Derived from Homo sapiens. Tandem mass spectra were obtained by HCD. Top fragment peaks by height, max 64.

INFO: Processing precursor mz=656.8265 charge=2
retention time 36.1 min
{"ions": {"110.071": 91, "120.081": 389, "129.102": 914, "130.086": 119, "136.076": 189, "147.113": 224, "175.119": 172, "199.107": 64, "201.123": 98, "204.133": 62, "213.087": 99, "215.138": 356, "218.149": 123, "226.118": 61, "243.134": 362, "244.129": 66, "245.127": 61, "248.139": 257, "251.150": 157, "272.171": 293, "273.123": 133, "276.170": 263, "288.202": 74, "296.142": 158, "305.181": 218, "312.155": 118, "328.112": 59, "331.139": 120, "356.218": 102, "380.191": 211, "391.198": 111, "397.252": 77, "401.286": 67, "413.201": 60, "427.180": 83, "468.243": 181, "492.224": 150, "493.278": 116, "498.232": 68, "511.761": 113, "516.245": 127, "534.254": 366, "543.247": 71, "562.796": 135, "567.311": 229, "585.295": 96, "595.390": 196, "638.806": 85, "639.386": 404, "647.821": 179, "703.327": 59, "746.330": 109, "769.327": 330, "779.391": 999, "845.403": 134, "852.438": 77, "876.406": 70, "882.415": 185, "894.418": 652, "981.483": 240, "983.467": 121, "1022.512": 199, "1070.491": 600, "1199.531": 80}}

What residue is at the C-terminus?
That is lysine (K).

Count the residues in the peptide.
11 residues long.

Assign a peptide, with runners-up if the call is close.
[+42.0106]-TFKDPDVYSAK (confidence 0.99)

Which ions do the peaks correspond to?
120.08: imm F; 129.10: y1-H2O; 130.09: y1-NH3; 136.08: imm Y; 147.11: y1; 201.12: y2-NH3; 218.15: y2; 273.12: b2-H2O; 305.18: y3; 312.16: int(PDV); 328.11: int(DPD); 391.20: int(FKD); 427.18: int(DPDV); 468.24: y4; 511.76: y9++; 516.25: b4-H2O; 534.25: b4; 567.31: y5; 585.30: y10++; 647.82: precursor-H2O++; 746.33: b6; 779.39: y7; 845.40: b7; 876.41: y8-H2O; 894.42: y8; 1022.51: y9